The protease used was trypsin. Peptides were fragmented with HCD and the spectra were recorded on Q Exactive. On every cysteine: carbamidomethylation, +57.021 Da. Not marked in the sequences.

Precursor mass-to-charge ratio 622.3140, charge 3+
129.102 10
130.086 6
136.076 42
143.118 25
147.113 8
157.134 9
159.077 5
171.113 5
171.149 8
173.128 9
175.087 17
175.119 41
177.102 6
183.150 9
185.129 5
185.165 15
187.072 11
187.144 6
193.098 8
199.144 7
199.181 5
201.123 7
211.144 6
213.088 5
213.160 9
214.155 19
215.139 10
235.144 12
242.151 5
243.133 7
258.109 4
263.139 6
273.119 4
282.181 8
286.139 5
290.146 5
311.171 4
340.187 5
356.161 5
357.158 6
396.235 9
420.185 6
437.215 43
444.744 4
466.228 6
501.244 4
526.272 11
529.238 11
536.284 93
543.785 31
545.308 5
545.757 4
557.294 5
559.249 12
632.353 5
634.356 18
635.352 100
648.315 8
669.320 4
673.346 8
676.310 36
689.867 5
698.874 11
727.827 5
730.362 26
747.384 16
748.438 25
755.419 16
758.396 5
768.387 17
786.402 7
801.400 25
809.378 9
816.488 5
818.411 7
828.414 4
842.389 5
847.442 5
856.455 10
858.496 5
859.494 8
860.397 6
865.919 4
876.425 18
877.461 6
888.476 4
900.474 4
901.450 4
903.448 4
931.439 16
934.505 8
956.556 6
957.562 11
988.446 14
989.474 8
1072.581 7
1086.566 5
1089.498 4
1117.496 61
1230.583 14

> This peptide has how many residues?
16 residues.

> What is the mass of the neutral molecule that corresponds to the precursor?
The expression (m/z − 1.00728) × 3 evaluates to 1863.920 Da.

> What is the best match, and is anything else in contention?
YVEHFPSAGEIVVFDR [almost certain]

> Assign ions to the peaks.
imm Y	136.08
int(SA)	159.08
int(VV-28)	171.15
y1	175.12
int(IV-28)	185.17
int(GE)	187.07
int(VV)	199.14
int(IV)	213.16
int(EI-28)	215.14
a2	235.14
int(EI)	243.13
int(AGE)	258.11
b2	263.14
y2-17	273.12
y2	290.15
y3-17	420.19
y3	437.22
a4	501.24
b4	529.24
y4	536.28
b10(2+)	559.25
y5	635.35
a5	648.32
b5	676.31
y6	748.44
b7-18	842.39
b7	860.40
b8	931.44
y8	934.51
b9	988.45
a10	1089.50
b10	1117.50
b11	1230.58